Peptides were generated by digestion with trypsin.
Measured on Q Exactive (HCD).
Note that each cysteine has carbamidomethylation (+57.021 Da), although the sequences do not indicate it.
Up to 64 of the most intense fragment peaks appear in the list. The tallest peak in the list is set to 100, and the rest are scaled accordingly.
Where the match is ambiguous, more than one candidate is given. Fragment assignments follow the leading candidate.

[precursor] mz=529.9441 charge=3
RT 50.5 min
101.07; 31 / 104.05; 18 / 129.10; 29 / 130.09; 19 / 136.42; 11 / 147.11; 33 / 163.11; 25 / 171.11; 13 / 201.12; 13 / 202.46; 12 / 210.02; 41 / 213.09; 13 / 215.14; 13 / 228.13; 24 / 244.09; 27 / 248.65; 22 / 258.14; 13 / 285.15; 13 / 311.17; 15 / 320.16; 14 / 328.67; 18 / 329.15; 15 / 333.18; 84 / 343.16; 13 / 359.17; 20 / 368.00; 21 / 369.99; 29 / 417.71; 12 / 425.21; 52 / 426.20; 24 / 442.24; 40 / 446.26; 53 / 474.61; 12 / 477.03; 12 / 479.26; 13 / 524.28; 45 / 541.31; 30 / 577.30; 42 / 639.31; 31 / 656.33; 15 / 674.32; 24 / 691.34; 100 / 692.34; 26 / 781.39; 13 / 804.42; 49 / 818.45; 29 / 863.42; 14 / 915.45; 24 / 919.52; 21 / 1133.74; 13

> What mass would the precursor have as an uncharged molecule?
It is 1586.810 Da, since (m/z − 1.00728) × 3 gives that value.

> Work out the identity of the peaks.
imm(Q) 101.07
imm(M) 104.05
y1-18 129.10
y1-17 130.09
y1 147.11
internal GL 171.11
internal LN 228.13
internal DQ 244.09
y2-18 258.14
b3-17 311.17
b6-17^2 320.16
b6^2 328.67
internal NVD 329.15
y3 333.18
internal VDQ 343.16
internal LNM 359.17
b4-17 425.21
b4 442.24
y4 446.26
b5-17 524.28
b5 541.31
y5 577.30
b6-17 639.31
b6 656.33
y6-17 674.32
y6 691.34
y7 804.42
y8-17 915.45

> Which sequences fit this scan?
  R(cit)GLNVDQLNMLGEK: 90%
  RGLN(deam)VDQLNMLGEK: 5%
Too few site-determining ions to place the modification firmly.

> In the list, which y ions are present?
y1, y3, y4, y5, y6 and y7.

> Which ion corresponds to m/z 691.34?
m/z: 691.34 | Ion: y6 | Description: the last 6 residues (NMLGEK), charge 1+

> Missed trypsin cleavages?
Zero missed sites.

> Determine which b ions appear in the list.
b4, b5 and b6.